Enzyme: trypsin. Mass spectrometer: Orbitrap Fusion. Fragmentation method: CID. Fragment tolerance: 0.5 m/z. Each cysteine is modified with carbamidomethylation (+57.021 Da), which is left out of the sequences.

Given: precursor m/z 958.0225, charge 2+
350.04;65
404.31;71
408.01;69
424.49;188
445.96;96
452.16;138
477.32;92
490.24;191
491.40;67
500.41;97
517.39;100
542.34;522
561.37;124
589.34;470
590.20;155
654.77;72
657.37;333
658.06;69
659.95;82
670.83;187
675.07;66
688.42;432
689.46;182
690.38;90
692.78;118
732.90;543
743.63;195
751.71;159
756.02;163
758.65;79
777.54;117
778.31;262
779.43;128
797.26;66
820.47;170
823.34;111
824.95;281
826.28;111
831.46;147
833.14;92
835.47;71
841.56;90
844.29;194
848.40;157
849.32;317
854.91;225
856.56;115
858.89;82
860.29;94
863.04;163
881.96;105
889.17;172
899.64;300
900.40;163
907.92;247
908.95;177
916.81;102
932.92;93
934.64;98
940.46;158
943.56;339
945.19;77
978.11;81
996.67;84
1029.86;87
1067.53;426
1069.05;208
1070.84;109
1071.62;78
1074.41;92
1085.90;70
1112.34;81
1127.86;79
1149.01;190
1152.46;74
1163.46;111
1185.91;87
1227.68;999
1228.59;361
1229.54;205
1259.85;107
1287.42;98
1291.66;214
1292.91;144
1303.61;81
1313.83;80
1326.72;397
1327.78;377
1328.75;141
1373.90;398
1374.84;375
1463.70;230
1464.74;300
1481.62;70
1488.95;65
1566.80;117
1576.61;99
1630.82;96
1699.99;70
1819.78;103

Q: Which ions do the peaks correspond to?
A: {"542.34": "y6+", "657.37": "y7+ +D", "841.56": "y9+ +AI", "1067.53": "y11+ +PE", "1227.68": "y12+ +C", "1326.72": "y13+ +V", "1463.70": "y14+ +H", "452.16": "b5+", "589.34": "b6+ +H", "688.42": "b7+ +V", "848.40": "b8+ +C", "1074.41": "b10+ +PE", "654.77": "y13-H2O++", "1630.82": "y16-NH3+", "1566.80": "b16-H2O+", "561.37": "a6+", "820.47": "a8+", "590.20": "b6+ 13C", "689.46": "b7+ 13C", "1228.59": "y12+ 13C", "1327.78": "y13+ 13C"}

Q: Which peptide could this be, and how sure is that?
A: VPAAIHVCPEAIDGGPLAK (0.99)

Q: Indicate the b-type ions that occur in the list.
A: b5, b6, b7, b8 and b10.